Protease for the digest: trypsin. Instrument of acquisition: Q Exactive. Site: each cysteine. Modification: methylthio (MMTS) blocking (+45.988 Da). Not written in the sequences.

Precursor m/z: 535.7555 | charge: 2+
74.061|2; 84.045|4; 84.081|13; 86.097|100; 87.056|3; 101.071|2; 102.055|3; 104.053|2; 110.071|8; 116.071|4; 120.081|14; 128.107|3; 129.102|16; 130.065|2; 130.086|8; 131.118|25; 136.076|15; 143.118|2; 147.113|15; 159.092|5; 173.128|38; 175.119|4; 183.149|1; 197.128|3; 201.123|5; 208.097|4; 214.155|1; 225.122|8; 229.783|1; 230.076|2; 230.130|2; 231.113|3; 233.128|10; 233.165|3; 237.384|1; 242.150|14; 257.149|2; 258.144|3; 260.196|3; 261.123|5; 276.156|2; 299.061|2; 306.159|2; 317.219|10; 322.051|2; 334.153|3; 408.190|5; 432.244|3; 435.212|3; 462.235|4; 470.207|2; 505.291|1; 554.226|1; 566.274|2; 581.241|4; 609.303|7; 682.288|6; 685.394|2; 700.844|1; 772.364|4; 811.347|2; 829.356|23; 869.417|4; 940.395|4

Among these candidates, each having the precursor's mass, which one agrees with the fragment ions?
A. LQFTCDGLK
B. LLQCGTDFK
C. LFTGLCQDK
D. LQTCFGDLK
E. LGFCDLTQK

A, which is LQFTCDGLK.

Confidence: 99%
Labelled peaks:
- 86.10: imm. L/I
- 829.36: y7
- 129.10: y1-H2O
- 147.11: y1
- 242.15: b2
- 120.08: imm. F
- 84.08: imm. K-NH3
- 317.22: y3
- 130.09: y1-NH3
- 225.12: b2-NH3
- 682.29: y6
- 940.40: y8-NH3
- 84.05: imm. Q-NH3
- 581.24: y5
- 432.24: y4
- 260.20: y2
- 470.21: y8-H2O²⁺
- 811.35: y7-H2O
- 74.06: imm. T
- 322.05: int(CDG)
- 101.07: imm. Q
- 214.16: a2
Apparently also in the isolation window: SIPYFWEK (2+, m/z 535.27): b2 201.12, y2 276.16, y3 462.24, y4 609.30, y5 772.36, y6 869.42